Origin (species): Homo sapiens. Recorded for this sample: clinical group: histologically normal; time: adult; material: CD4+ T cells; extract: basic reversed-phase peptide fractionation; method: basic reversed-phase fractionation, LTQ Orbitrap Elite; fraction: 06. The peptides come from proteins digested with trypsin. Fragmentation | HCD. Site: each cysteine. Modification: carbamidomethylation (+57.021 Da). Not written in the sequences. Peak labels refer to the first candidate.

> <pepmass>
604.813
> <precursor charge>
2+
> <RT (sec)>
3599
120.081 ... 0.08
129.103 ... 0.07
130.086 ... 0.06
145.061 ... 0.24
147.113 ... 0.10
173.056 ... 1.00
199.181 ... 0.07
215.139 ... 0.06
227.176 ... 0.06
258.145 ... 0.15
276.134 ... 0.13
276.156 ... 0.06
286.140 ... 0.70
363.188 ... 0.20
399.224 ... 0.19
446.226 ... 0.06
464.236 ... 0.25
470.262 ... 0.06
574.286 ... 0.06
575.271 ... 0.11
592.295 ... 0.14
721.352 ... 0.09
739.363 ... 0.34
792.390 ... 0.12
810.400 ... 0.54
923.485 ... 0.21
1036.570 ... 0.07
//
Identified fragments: y1 (147.113) | y2 (276.156) | y3 (363.188) | y4 (464.236) | y5 (592.295) | y6 (739.363) | y7 (810.400) | y8 (923.485) | y9 (1036.570) | b1 (173.056) | b2 (286.140) | b3 (399.224) | b4 (470.262) | y1-H2O (129.103) | y1-NH3 (130.086) | y4-H2O (446.226) | y5-H2O (574.286) | y5-NH3 (575.271) | y6-H2O (721.352) | y7-H2O (792.390) | a1 (145.061) | a2 (258.145) | int. LL-CO (199.181) | int. LL (227.176) | int. FQ (276.134) | F immonium (120.081)
Putative peptide: [Carbamyl]-ELLAFQTSEK, firm, 99%
Mods: carbamylation on the N-terminus
Molecular formula: C53H85N13O19
Theoretical neutral mass: 1207.6085 Da
Intensity explained: 99%
Bond coverage: 9 of 9
Residues whose order the peaks leave open: none